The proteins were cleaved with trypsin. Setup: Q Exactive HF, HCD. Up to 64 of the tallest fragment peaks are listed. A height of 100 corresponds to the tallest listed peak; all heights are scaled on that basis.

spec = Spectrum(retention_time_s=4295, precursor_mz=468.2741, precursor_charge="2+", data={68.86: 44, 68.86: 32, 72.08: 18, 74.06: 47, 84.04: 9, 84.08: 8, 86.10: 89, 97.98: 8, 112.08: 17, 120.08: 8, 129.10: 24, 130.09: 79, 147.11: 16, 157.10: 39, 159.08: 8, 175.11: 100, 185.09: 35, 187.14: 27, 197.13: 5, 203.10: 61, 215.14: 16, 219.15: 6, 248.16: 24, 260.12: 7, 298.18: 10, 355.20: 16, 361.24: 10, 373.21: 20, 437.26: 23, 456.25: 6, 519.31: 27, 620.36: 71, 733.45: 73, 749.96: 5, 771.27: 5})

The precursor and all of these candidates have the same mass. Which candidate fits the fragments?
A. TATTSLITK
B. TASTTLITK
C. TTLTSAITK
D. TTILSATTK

Candidate C, TTLTSAITK. b and y ions matched in the spectrum: 3 for A, 4 for B, 7 for C and 5 for D.

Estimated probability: 99%
Fragment assignments: a1+ 74.06 | K-NH3 immonium 84.08 | L/I immonium 86.10 | y1-H2O+ 129.10 | y1-NH3+ 130.09 | y1+ 147.11 | internal SA 159.08 | a2+ 175.11 | b2-H2O+ 185.09 | internal TL-CO 187.14 | internal TL-H2O 197.13 | b2+ 203.10 | internal TL 215.14 | y2+ 248.16 | internal TSA 260.12 | b3-H2O+ 298.18 | y3+ 361.24 | internal LTSA 373.21 | y5+ 519.31 | y6+ 620.36 | y7+ 733.45